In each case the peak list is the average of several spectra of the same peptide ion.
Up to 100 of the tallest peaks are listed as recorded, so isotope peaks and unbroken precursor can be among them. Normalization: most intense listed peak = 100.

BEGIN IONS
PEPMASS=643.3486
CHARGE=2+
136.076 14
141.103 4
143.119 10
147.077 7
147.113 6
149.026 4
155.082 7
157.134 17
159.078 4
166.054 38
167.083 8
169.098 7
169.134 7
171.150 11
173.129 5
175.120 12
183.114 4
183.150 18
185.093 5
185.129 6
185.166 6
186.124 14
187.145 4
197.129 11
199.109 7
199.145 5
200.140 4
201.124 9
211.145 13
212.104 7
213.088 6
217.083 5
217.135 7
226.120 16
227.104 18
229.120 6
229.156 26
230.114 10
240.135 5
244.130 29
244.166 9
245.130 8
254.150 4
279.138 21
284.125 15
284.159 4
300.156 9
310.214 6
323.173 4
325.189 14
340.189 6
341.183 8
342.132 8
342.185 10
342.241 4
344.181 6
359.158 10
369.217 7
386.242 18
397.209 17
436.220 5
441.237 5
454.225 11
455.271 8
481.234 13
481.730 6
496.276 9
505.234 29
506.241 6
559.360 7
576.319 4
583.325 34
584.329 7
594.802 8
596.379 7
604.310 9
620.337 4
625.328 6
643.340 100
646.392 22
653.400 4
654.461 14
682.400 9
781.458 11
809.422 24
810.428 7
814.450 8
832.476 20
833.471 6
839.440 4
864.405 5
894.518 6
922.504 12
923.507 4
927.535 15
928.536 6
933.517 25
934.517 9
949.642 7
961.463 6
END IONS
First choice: Q[Gln->pyro-Glu]AGITWSGTLLR
How sure: probable
Alternatives: -
Mods: cyclisation to pyroglutamate on Q1; Chemical formula: C58H92N16O17; Source protein: D-alanyl-D-alanine carboxypeptidase DacB (dacB, P24228); Position in protein: 265-276
Peak assignments: 175.120 (y1 +R), 559.360 (y5), 646.392 (y6 +S), 832.476 (y7 +W), 933.517 (y8 +T), 454.225 (b5), 814.450 (y7-H2O), 166.054 (b2-NH3), 436.220 (b5-H2O), 155.082 (a2), 212.104 (a3), 833.471 (y7 isotope), 934.517 (y8 isotope)

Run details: Sample: Escherichia coli. How were the ions fragmented? By HCD.